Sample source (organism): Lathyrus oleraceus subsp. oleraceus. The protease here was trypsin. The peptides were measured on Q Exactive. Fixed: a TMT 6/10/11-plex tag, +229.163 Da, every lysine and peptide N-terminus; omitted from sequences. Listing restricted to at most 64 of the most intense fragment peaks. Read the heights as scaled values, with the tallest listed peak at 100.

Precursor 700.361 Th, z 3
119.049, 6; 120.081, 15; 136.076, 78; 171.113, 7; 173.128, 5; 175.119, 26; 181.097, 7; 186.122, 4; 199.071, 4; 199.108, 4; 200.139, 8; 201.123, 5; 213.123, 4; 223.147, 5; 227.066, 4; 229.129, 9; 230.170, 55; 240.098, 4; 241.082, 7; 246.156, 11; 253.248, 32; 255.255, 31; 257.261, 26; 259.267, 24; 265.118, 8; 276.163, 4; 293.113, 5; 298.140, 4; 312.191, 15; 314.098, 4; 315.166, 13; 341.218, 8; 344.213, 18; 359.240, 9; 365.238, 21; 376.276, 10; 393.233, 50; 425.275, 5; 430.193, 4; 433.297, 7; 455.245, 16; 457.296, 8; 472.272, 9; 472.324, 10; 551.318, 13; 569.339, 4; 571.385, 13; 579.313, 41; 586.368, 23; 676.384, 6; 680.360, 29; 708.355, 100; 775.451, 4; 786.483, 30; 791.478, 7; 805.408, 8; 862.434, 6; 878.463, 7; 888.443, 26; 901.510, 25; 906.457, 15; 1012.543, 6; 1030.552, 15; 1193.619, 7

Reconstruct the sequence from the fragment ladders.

Precursor m/z 700.361 at 3+ works out to 2098.061 Da neutral mass.

y series, C-terminal residue first, counted from water plus a proton (19.018):
y1 175.119: +156.101 = R
y2 246.156: +71.037 = A
y3 359.240: +113.084 = L/I
y4 472.324: +113.084 = L/I
y5 586.368: +114.044 = N
y7 786.483: +200.115 = a gap consistent with L/I + S, or T + V
y8 901.510: +115.027 = D
y9 1030.552: +129.042 = E
y10 1193.619: +163.067 = Y
Final y -> MH+: 905.45 = a gap that this step does not resolve

Starting from a proton (1.007), the b series reads from the N-terminus:
b1 393.233: +392.226 = Y with the terminal +229.16
b2 579.313: +186.080 = W
b3 708.355: +129.042 = E
b4 805.408: +97.053 = P
b5 906.457: +101.049 = T

Combined: YWEPTYED<gap 200.115>NLLAR. These steps give only the mass of each gap. L is written for L/I.

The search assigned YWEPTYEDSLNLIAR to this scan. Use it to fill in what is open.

200.115 = SL (calculated 200.116)
Whole peptide: calculated 2098.057 Da, measured 2098.061.

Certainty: 0.99
Matched peaks:
m/z 708.355: b(3)
m/z 136.076: immonium Y
m/z 230.170: whole tag
m/z 393.233: b(1)
m/z 579.313: b(2)
m/z 786.483: y(7)
m/z 680.360: a(3)
m/z 175.119: y(1)
m/z 888.443: b(5)-H2O
m/z 901.510: y(8)
m/z 586.368: y(5)
m/z 365.238: a(1)
m/z 906.457: b(5)
m/z 1030.552: y(9)
m/z 315.166: SLN internal
m/z 551.318: a(2)
m/z 246.156: y(2)
m/z 472.324: y(4)
m/z 229.129: y(2)-NH3
m/z 359.240: y(3)
m/z 265.118: TY internal
m/z 805.408: b(4)
m/z 341.218: LNL internal
m/z 171.113: PT-CO internal
m/z 181.097: PT-H2O internal
m/z 1193.619: y(10)
m/z 878.463: a(5)
m/z 1012.543: y(9)-H2O
m/z 201.123: SL internal
m/z 293.113: YE internal
m/z 173.128: SL-CO internal
m/z 199.108: PT internal
m/z 569.339: y(5)-NH3
m/z 430.193: DSLN internal